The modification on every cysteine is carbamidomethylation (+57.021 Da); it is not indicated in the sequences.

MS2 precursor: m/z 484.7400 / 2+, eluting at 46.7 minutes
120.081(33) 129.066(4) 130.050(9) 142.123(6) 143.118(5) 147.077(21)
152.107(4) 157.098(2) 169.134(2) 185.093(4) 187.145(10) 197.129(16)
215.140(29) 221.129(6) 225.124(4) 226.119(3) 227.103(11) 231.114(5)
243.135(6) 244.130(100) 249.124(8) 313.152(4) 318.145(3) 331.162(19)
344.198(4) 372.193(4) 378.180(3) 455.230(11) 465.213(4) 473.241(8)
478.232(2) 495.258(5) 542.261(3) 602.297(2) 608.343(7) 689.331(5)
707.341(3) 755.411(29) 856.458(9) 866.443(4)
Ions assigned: 147.077 y1 +Q, 244.130 y2 +P, 331.162 y3 +S, 478.232 y4 +F, 243.135 b2 +EI, 129.066 y1-H2O, 130.050 y1-NH3, 226.119 y2-H2O, 227.103 y2-NH3, 313.152 y3-H2O, 225.124 b2-H2O, 372.193 b3-H2O, 473.241 b4-H2O, 707.341 b6-H2O, 215.140 a2, 157.098 int. SP-CO, 185.093 int. SP, 221.129 int. FT-CO, 231.114 int. FT-H2O, 249.124 int. FT, 120.081 F immonium
Candidate sequences:
* EIFTFSPQ, 0.99
Mods: none
Formula: C46H65N9O14
Matched intensity: 68%
Protein match: Calcium-activated chloride channel regulator 2 (CLCA2, Q9UQC9)
Protein positions: 835-842
Taxon: Homo sapiens
Observed mass: 967.465 Da
Stretches of unproven order: E1-I2, F3-T4

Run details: The sample was taken from Homo sapiens. Precursor fragmentation: HCD.